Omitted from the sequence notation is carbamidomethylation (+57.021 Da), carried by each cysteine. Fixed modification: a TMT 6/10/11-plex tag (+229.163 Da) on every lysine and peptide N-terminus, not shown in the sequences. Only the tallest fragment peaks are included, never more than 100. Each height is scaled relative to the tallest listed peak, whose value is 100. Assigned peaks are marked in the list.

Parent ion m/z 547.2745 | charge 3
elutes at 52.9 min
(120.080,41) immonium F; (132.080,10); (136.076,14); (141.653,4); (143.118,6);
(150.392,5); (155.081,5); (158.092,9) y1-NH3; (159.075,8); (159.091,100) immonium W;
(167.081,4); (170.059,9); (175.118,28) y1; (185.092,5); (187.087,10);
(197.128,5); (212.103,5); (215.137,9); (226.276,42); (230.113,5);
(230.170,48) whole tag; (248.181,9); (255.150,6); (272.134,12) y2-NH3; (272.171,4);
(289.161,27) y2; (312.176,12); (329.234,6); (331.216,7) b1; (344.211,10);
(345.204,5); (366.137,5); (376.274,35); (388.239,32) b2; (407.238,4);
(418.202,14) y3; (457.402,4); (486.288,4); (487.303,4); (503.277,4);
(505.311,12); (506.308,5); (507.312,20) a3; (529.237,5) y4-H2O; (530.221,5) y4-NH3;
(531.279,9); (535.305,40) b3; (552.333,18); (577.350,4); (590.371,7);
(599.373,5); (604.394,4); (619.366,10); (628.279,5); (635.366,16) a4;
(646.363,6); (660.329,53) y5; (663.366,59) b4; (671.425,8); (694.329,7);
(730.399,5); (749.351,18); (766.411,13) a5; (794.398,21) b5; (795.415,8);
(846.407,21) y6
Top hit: TGFQMWLEENR
Probability: 0.99
Mods: only the fixed ones; Chemical formula: C70[13C]4H111N18[15N]O21S; Calculated mass: 1638.8027 Da; Precursor mass error: -0.6 ppm; Intensity explained: 60%; Cleavages seen: 9 of 10; Taxon: Homo sapiens; Measured neutral mass: 1638.802 Da; Stretches of unproven order: L7-E8

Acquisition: Organism(s): Homo sapiens. Experimental condition: strain: SaOS-2; material: osteosarcoma cells; tmt mix: MST4 overexpression and empty vector control, three replicates each. Proteins were digested with trypsin. Instrument = Orbitrap Fusion; fragmentation = HCD.